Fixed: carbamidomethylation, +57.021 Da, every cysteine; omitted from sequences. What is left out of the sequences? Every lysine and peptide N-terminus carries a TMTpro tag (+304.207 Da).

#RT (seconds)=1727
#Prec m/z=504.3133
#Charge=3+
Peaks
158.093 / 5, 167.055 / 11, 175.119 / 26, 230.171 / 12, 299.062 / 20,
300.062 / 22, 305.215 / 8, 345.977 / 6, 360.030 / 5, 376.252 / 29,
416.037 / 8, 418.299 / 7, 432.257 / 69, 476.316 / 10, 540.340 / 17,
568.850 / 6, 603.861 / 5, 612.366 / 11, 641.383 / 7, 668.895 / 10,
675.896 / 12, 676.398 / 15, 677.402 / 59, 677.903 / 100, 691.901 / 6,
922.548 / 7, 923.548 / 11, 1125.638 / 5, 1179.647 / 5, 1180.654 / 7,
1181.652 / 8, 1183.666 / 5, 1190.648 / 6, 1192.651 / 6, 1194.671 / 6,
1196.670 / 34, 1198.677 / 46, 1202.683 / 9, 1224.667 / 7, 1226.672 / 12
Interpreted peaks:
158.093  y1-NH3+
175.119  y1+
305.215  cleaved tag
418.299  b1+
432.257  y4+
540.340  b4++
568.850  b5++
612.366  b6++
Best match: LNKDGSLR
Confidence in the match: 0.99
Alternative assignments: n/a
Error: +3.7 ppm
Explained intensity: 23%
Bond coverage: 5 of 7
From protein: Basement membrane-specific heparan sulfate proteoglycan core protein (Hspg2, Q05793)
Order taken from the database: N2-D4

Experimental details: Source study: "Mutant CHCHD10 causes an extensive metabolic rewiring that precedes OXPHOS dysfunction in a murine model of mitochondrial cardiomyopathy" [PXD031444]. Taxon: Mus musculus. Experimental condition: material: heart. Proteins were subjected to digestion with trypsin. Measured on Orbitrap Fusion Lumos (HCD).